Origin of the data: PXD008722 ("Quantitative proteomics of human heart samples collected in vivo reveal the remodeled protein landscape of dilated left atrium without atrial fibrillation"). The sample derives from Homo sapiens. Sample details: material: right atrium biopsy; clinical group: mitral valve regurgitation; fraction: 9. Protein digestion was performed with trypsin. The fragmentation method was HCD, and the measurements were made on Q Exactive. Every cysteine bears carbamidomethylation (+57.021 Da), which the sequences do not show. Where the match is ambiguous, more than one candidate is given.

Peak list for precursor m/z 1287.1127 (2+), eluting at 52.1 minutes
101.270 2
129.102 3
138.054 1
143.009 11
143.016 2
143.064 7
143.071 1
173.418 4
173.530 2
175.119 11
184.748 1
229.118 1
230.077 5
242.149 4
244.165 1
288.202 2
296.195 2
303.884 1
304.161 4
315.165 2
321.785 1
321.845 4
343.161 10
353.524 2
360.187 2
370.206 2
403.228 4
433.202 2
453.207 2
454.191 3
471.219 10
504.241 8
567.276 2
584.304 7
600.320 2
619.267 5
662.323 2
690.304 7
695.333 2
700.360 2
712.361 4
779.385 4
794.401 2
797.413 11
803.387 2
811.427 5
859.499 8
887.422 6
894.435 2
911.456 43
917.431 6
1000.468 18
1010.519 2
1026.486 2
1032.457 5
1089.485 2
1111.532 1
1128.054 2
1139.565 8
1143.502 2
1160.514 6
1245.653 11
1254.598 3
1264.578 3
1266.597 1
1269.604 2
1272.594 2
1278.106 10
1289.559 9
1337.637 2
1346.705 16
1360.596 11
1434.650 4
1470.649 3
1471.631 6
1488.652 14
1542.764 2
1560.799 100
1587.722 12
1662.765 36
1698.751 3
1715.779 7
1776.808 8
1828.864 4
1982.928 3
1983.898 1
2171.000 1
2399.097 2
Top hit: LSLMEPESEFRDIDNPPAEVER
Chance of being right: 99%
Lower-ranked matches: none
Modified residues: none
Formula: C110H173N29O40S
Calculated monoisotopic mass: 2572.2115 Da
Precursor mass error: -0.3 ppm
Share of listed intensity explained: 34%
Backbone bonds with an ion: 12 of 21
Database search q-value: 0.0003
Species: Homo sapiens
Residues the ladder does not order: L1-E5, P6-S8, F10-R11, P17-E19
Assignments: [(175.119, "y1"), (304.161, "y2"), (403.228, "y3"), (700.360, "y6"), (797.413, "y7"), (911.456, "y8"), (1026.486, "y9"), (1139.565, "y10"), (1254.598, "y11"), (779.385, "y13++"), (1000.468, "y17++"), (887.422, "b8"), (1434.650, "b12"), (1662.765, "b14"), (1776.808, "b15"), (2171.000, "b19"), (2399.097, "b21"), (894.435, "y8-NH3"), (296.195, "b3-H2O"), (1278.106, "parent-H2O++"), (343.161, "internal IDN")]